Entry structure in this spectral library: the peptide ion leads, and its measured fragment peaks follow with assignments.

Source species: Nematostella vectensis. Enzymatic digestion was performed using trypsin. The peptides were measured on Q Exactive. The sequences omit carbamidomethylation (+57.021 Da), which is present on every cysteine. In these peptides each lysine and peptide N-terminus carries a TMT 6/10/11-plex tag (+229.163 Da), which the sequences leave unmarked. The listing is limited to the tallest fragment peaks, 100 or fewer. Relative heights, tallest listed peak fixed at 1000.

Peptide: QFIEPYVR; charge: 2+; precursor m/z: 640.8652
100.103 <28>
101.071 <35> immonium Q
102.055 <100> immonium E
104.053 <18>
110.071 <323>
111.072 <26>
112.087 <91> immonium R-NH3
113.071 <19>
115.087 <42>
116.070 <76>
120.081 <130> immonium F
133.043 <38>
136.075 <159> immonium Y
140.047 <51>
142.097 <55>
156.076 <18>
157.108 <30> y1-H2O
158.092 <129> y1-NH3
158.135 <48>
171.076 <127>
175.118 <907> y1
176.159 <200>
183.149 <17>
188.159 <126>
198.144 <246>
201.099 <33>
210.024 <23>
229.167 <24>
230.169 <824> whole tag
233.128 <125> int. PY-CO
233.164 <20> int. FI-CO
235.143 <34> int. YV-CO
247.196 <55>
257.160 <148> y2-NH3
261.122 <185> int. PY
261.159 <23> int. FI
263.138 <28> int. YV
274.186 <59> y2
287.191 <18>
291.662 <21>
295.696 <28>
309.693 <53>
315.259 <19>
320.173 <38>
330.232 <189> a1
343.252 <35>
358.228 <425> b1
358.264 <24>
360.190 <62> int. PYV
374.214 <54>
376.275 <161>
377.217 <24>
386.259 <58>
390.200 <21> int. FIE
420.223 <34> y3-NH3
422.741 <18>
433.297 <48>
443.227 <22>
445.260 <32>
447.312 <21>
473.327 <21>
477.299 <75> a2
478.224 <27>
490.317 <21>
505.295 <391> b2
517.275 <214> y4-NH3
534.302 <816> y4
556.327 <43>
589.388 <18>
590.385 <62> a3
608.862 <22>
610.872 <22>
618.379 <341> b3
627.402 <32>
631.856 <31> precursor-H2O 2+
632.350 <78> precursor-NH3 2+
646.317 <25> y5-NH3
653.811 <19>
655.397 <32>
663.345 <64> y5
710.376 <26>
719.426 <102> a4
730.398 <22> b4-NH3
747.421 <858> b4
776.427 <97> y6
825.462 <18>
844.473 <52> b5
923.494 <292> y7
979.542 <110> a6
1007.536 <193> b6
1017.597 <54>
1033.541 <27>
1034.523 <25>
1051.553 <130>
1078.609 <30>
1088.540 <18>
1105.564 <100>
1122.590 <333>
1123.587 <1000>
1238.694 <19>
Assignment confidence: 99%

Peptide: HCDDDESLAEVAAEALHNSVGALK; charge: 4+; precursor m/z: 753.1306
101.071 <23>
102.055 <83> immonium E
110.071 <277> immonium H
115.086 <15> int. AA-CO
143.081 <51> int. AA
143.117 <18> int. VA-CO
157.133 <48> int. LA-CO
171.112 <32> int. VA
173.091 <43> int. AE-CO
173.128 <42> int. SL-CO
176.159 <39>
183.112 <32> int. SL-H2O
185.128 <65> int. LA
199.071 <33> int. ES-H2O
201.086 <237> int. AE
201.122 <89> int. SL
217.081 <23> int. ES
223.154 <19> int. LH-CO
229.117 <32> int. EV
230.169 <152> whole tag
242.149 <20> int. VAA
251.149 <51> int. LH
252.108 <111> int. HN
254.149 <15>
272.123 <125> int. AAE
282.144 <29> int. AEV-H2O
300.154 <84> int. AEV
314.097 <23> int. DES-H2O
314.170 <40> int. LAE
321.129 <24> int. HNS-H2O
322.186 <30> int. ALH
332.107 <23> int. DES
339.140 <33> int. HNS
339.232 <17> a1
343.160 <89> int. AAEA
353.180 <21>
365.192 <15> int. LHN
367.227 <126> b1
371.191 <47> int. AEVA
376.274 <469> y1
385.206 <16> int. AEAL
420.197 <18>
436.171 <18>
442.228 <32>
456.244 <27>
489.358 <263> y2
494.270 <21>
499.263 <20> a2
522.265 <24>
527.258 <43> b2
535.203 <23>
543.311 <24>
560.394 <89> y3
565.307 <16>
571.270 <27>
593.302 <38>
616.413 <16>
617.416 <494> y4
636.309 <17>
642.282 <119> b3
679.349 <18>
707.344 <24>
716.483 <89> y5
757.310 <183> b4
794.371 <18>
803.515 <140> y6
854.327 <73> b5-H2O
872.337 <658> b5
875.434 <16>
893.444 <21>
917.557 <178> y7
955.377 <17>
973.384 <86> a6
983.368 <48> b6-H2O
1001.379 <419> b6
1036.606 <25> y8-H2O
1042.406 <28>
1052.390 <92>
1054.617 <275> y8
1060.415 <58> a7
1070.400 <1000> b7-H2O
1088.410 <692> b7
1155.489 <65>
1167.700 <49> y9
1173.500 <76> a8
1183.484 <234> b8-H2O
1201.494 <122> b8
1238.737 <53> y10
1254.519 <19> b9-H2O
1272.531 <158> b9
1367.787 <27> y11
1373.577 <20> a10
1401.572 <140> b10
1438.814 <72> y12
1492.828 <26> y13-NH3
1500.640 <26> b11
1509.855 <109> y13
1608.920 <50> y14
1737.961 <38> y15
1808.999 <47> y16
Assignment confidence: 99%

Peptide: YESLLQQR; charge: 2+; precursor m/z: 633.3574
100.102 <20>
101.071 <176> immonium Q
110.071 <82>
112.087 <99> immonium R-NH3
113.071 <22>
115.086 <45>
116.016 <18>
116.070 <67>
120.081 <114>
133.042 <24>
136.075 <59> immonium Y
146.092 <24>
154.061 <22>
157.109 <26> y1-H2O
158.092 <131> y1-NH3
158.135 <35>
169.097 <15>
171.087 <19>
175.118 <545> y1
176.159 <95>
188.159 <96>
201.123 <13> int. SL
212.102 <15>
225.134 <16>
226.118 <32>
229.165 <14>
230.169 <658> whole tag
239.113 <21>
240.097 <60>
242.149 <56> int. LQ
248.180 <27>
257.123 <30> int. QQ
268.139 <60>
273.211 <14>
286.150 <129> y2-NH3
294.651 <19>
301.186 <14>
301.206 <20>
303.176 <69> y2
309.154 <18>
312.153 <14> int. ESL-H2O
330.165 <15> int. ESL
337.149 <15>
345.196 <21>
354.175 <20>
362.144 <13>
365.237 <118> a1
376.274 <101>
379.172 <24>
380.155 <110>
393.232 <158> b1
396.197 <69>
414.208 <51> y3-NH3
431.234 <51> y3
448.315 <16>
450.253 <13>
493.237 <15>
494.280 <58> a2
510.266 <24>
522.274 <183> b2
527.292 <32> y4-NH3
530.289 <20>
544.318 <61> y4
570.372 <14>
575.802 <13>
581.313 <42> a3
587.376 <27>
591.296 <41> b3-H2O
609.306 <314> b3
610.286 <19>
610.363 <18>
612.339 <15>
615.406 <14>
618.349 <19>
641.407 <15>
657.400 <40> y5
679.305 <13>
692.377 <15>
694.395 <115> a4
704.378 <79> b4-H2O
722.389 <602> b4
738.459 <82>
744.434 <248> y6
770.315 <15>
807.478 <57> a5
835.473 <384> b5
852.498 <47>
855.463 <22> y7-H2O
873.475 <208> y7
935.538 <36> a6
956.380 <19>
963.531 <196> b6
980.557 <29>
1013.400 <29>
1036.537 <180>
1090.551 <148>
1107.573 <444>
1108.571 <1000>
1136.568 <16>
1247.689 <59>
Assignment confidence: 99%

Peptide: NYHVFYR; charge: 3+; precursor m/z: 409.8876
110.071 <1000> immonium H
112.087 <39> immonium R-NH3
115.087 <30>
116.071 <53>
120.081 <68> immonium F
136.075 <195> immonium Y
156.114 <13>
158.092 <105> y1-NH3
175.118 <399> y1
176.159 <24>
188.159 <13>
206.092 <43>
209.139 <23> int. HV-CO
219.149 <33>
230.170 <96> whole tag
237.134 <13> int. HV
271.176 <22>
283.143 <71> int. FY-CO
301.243 <20>
311.138 <21> int. FY
316.217 <44> a1
321.155 <94> y2-NH3
329.238 <32>
338.181 <61> y2
344.212 <327> b1
450.212 <16>
460.278 <68>
462.253 <14>
468.223 <35> y3-NH3
478.277 <10>
479.280 <219> a2
485.249 <249> y3
490.279 <32>
493.279 <29>
503.320 <20>
506.272 <16>
507.275 <349> b2
531.315 <177>
584.317 <199> y4
589.347 <21>
594.301 <10>
599.311 <20>
616.338 <263> a3
616.402 <11>
643.362 <12>
644.334 <117> b3
644.398 <36>
660.384 <69>
661.381 <157>
721.376 <32> y5
743.402 <14> b4
818.509 <638>
Assignment confidence: 99%

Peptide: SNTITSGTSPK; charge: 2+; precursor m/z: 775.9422
109.028 <41>
112.087 <32>
138.054 <91>
140.047 <283>
145.049 <68>
150.055 <40>
158.135 <72>
164.047 <30>
168.065 <101>
171.076 <44>
175.118 <108>
176.159 <219>
186.076 <47>
188.159 <143>
204.086 <47>
230.169 <1000> whole tag
284.089 <29>
287.191 <56>
289.206 <42> a1
307.104 <102>
316.199 <62>
317.201 <157> b1
325.115 <48>
362.205 <58>
369.210 <30>
376.274 <212> y1
390.199 <51>
416.275 <30>
431.244 <138> b2
473.327 <793> y2
504.296 <121> a3
514.279 <37> b3-H2O
532.291 <302> b3
560.358 <178> y3
617.380 <117> a4
627.365 <46> b4-H2O
645.374 <284> b4
645.953 <69>
646.154 <37>
661.406 <79> y4
678.365 <40>
678.565 <51>
678.765 <49>
678.966 <38>
686.833 <37>
710.977 <89>
711.177 <53>
711.374 <58>
718.426 <181> y5
746.421 <159> b5
749.377 <29>
753.928 <156>
760.935 <48>
803.185 <55>
805.458 <233> y6
807.690 <103>
815.443 <39> b6-H2O
833.454 <96> b6
848.206 <38>
890.474 <97> b7
906.509 <353> y7
929.543 <243>
963.522 <39> a8
973.511 <37> b8-H2O
974.555 <48>
991.522 <170> b8
1017.537 <36>
1019.591 <112> y8
1023.545 <57>
1023.882 <61>
1024.211 <45>
1050.557 <60> a9
1060.543 <90> b9-H2O
1078.554 <172> b9
1099.651 <51>
1120.637 <71> y9
1131.909 <31>
1142.690 <50>
1170.683 <74>
1193.611 <32>
1234.679 <72> y10
1241.724 <60>
1298.745 <108>
1321.710 <114>
1369.814 <33>
1374.582 <51>
1375.565 <58>
1375.726 <95>
1392.579 <51>
1392.742 <207>
1393.745 <638>
1397.810 <38>
1441.706 <43>
1443.699 <260>
1460.790 <35>
1488.837 <31>
1514.847 <35>
1532.704 <205>
1532.862 <299>
1534.312 <28>
Assignment confidence: 99%